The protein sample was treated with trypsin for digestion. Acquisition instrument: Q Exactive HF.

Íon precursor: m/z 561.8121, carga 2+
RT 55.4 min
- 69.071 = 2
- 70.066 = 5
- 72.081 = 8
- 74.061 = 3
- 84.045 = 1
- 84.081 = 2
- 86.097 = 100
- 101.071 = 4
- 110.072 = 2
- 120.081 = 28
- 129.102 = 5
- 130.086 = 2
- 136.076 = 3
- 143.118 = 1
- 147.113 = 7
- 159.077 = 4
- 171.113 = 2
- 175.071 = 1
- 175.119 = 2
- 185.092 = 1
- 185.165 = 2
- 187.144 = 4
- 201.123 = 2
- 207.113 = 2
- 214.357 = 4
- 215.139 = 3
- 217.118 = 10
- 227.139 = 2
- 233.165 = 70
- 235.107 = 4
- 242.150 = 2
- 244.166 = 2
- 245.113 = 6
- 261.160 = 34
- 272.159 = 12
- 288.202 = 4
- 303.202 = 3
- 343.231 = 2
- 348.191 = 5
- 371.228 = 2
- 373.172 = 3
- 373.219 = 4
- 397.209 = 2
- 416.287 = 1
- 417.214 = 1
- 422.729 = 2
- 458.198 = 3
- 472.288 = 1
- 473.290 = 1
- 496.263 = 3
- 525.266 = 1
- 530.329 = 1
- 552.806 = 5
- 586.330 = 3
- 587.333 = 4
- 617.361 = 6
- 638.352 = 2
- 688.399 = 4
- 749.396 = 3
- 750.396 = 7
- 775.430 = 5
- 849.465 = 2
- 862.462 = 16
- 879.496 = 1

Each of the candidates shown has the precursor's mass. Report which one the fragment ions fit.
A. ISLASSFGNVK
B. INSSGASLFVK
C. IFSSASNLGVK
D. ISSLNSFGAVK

C. Ion matches (b and y): 2 for A, 1 for B, 10 for C and 4 for D.

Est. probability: 99%
Assignments:
72.081  imm V
84.081  imm K-NH3
86.097  imm L/I
120.081  imm F
129.102  y1-H2O
130.086  y1-NH3
143.118  int LG-CO
147.113  y1
171.113  int LG
175.071  int SS
207.113  int FS-CO
233.165  a2
235.107  int FS
261.160  b2
303.202  y3
348.191  b3
416.287  y4
417.214  b4-H2O
422.729  y9-H2O^2
496.263  y10-H2O^2
530.329  y5
552.806  precursor-H2O^2
617.361  y6
688.399  y7
775.430  y8
862.462  y9
Another precursor seems to contribute: TGIVYNVTPR (2+), giving b2 159.077, y1 175.119, b3 272.159, b4 371.228, y3 373.219, y4 472.288, y5 586.330, y6 749.396